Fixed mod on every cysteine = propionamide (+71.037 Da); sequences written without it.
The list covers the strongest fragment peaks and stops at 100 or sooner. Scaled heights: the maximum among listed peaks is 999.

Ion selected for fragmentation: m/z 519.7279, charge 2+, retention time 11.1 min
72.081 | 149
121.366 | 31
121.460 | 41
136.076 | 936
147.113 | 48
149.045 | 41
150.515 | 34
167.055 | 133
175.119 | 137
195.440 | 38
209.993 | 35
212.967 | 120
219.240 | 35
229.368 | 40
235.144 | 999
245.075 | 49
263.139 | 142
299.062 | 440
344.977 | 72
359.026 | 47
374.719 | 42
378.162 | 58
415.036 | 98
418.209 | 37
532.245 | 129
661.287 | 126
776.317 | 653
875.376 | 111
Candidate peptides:
  YVDENQDR (0.99)
Molecular formula: C42H63N13O18
Error: -0.1 ppm
Explained intensity: 73%
Bond coverage: 6 of 7
Protein: Cytosolic non-specific dipeptidase (CNDP2, Q3ZC84)
Measured neutral mass: 1037.441 Da
Fragment assignments: imm. V at 72.081; imm. Y at 136.076; y1 at 175.119; a2 at 235.144; internal-DE at 245.075; b2 at 263.139; b3 at 378.162; y3 at 418.209; y4 at 532.245; y5 at 661.287; y6 at 776.317; y7 at 875.376

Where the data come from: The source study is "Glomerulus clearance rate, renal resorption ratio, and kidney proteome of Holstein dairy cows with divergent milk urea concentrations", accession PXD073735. Species: Bos taurus. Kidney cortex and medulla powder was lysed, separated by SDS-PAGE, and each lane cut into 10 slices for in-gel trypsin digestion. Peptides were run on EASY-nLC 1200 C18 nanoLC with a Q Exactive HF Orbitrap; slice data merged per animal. Recorded for this sample: strain: German Holstein; material: kidney cortex and medulla; medium: total mixed ration, 15% crude protein. Digestion was done with trypsin. Acquisition was done on Q Exactive HF.